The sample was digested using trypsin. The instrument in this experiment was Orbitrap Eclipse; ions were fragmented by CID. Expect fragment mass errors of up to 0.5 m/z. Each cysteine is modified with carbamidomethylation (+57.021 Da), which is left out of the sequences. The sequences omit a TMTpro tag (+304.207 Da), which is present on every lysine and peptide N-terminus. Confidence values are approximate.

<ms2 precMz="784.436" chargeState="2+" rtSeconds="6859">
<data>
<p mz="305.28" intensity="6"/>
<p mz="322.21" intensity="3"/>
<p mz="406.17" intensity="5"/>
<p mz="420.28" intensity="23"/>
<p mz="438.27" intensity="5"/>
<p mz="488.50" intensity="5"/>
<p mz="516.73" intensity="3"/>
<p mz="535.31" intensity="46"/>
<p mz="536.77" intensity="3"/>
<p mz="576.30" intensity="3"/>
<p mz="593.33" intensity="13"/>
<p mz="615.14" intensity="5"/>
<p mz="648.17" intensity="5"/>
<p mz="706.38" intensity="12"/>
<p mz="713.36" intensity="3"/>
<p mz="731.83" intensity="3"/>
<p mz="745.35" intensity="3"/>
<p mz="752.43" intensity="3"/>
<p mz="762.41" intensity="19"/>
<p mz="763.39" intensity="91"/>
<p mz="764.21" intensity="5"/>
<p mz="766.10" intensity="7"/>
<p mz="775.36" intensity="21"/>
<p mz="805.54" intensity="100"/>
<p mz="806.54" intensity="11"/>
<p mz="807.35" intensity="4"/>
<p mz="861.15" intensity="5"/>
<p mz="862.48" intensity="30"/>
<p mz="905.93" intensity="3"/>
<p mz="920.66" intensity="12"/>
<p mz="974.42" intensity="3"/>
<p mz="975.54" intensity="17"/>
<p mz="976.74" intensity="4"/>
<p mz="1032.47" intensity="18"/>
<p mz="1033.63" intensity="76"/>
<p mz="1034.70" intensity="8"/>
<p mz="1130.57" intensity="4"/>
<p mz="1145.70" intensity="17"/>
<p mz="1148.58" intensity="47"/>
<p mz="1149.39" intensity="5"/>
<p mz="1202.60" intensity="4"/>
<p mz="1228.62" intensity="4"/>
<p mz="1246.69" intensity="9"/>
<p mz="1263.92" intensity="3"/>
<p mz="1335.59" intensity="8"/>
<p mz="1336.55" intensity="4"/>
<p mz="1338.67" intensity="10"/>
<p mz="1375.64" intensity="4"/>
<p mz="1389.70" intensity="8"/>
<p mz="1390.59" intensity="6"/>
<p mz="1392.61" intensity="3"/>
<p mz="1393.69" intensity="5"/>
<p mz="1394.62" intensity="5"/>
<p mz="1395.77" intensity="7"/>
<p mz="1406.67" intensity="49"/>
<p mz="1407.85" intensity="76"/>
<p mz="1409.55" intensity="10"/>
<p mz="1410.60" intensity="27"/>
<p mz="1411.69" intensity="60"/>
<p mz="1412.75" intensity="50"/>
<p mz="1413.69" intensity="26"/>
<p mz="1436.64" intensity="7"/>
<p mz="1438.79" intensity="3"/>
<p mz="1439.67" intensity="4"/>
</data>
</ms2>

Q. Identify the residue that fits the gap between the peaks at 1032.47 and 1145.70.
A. The observed gap, 113.23, agrees with the residue mass of leucine or isoleucine (L/I), 113.08.

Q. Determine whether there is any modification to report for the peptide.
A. None.

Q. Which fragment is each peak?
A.
y2 +FR	322.21
y5 +GLT	593.33
y6 +I	706.38
y7 +V	805.54
y8 +D	920.66
y9 +L	1033.63
y10 +D	1148.58
b1 +D	420.28
b2 +D	535.31
b4 +LD	763.39
b5 +V	862.48
b6 +I	975.54
b7 +G	1032.47
b8 +L	1145.70
b9 +T	1246.69
b10 +F	1393.69
y3-NH3	406.17
y5-NH3	576.30
y10-H2O	1130.57
b4-H2O	745.35
b9-H2O	1228.62
parent-H2O²⁺	775.36
b4 M+1	764.21
y7 M+1	806.54
y9 M+1	1034.70
y10 M+1	1149.39
b10 M+1	1394.62

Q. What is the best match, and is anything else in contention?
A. DDLDVIGLTFR (confident, 99%)